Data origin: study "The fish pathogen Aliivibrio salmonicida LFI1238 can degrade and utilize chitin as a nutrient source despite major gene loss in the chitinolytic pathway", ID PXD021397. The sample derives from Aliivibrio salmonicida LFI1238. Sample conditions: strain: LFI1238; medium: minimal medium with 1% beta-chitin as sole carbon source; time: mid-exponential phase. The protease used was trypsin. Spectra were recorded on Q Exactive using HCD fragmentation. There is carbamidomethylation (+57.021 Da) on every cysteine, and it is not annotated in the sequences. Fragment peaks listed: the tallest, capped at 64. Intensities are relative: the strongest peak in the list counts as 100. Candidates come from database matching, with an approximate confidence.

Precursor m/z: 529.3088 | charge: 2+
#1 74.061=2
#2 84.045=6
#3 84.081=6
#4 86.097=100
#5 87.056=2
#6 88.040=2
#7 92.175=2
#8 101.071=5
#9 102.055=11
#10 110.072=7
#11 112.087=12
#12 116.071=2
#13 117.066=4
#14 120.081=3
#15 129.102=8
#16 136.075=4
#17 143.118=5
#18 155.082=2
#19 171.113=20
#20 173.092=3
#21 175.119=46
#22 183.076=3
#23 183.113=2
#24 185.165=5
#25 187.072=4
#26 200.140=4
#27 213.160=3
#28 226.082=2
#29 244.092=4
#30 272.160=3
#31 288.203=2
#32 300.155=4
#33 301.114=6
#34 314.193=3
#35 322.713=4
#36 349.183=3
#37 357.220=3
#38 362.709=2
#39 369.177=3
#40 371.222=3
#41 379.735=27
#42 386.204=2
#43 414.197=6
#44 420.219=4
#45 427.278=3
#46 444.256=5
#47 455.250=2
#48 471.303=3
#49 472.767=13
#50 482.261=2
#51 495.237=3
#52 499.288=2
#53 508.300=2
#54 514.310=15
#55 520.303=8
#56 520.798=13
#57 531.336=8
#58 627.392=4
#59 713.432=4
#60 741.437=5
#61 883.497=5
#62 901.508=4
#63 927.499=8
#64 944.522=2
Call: IGENISIRR [confident]
Chemical formula: C44H80N16O14; Calculated mass: 1056.6040 Da; Mass error: -0.9 ppm; Bonds covered: 6 of 8; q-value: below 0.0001; Source protein: Elongation factor Ts (tsf, B6EK56); Protein's organism: Aliivibrio salmonicida
Fragment ions: immonium E-H2O = 84.045 | immonium L/I = 86.097 | immonium N = 87.056 | immonium E = 102.055 | immonium R-NH3 = 112.087 | a2 = 143.118 | b2 = 171.113 | y1 = 175.119 | internal GE = 187.072 | internal EN-H2O = 226.082 | internal EN = 244.092 | a3 = 272.160 | b3 = 300.155 | internal GEN = 301.114 | y2-NH3 = 314.193 | y5++ = 322.713 | y6-NH3++ = 371.222 | y6++ = 379.735 | a4 = 386.204 | b4 = 414.197 | y3-NH3 = 427.278 | y7++ = 444.256 | y8++ = 472.767 | y4-NH3 = 514.310 | precursor-H2O++ = 520.303 | precursor-NH3++ = 520.798 | y4 = 531.336 | y5-NH3 = 627.392 | y6-NH3 = 741.437 | b8 = 883.497 | y8-NH3 = 927.499 | y8 = 944.522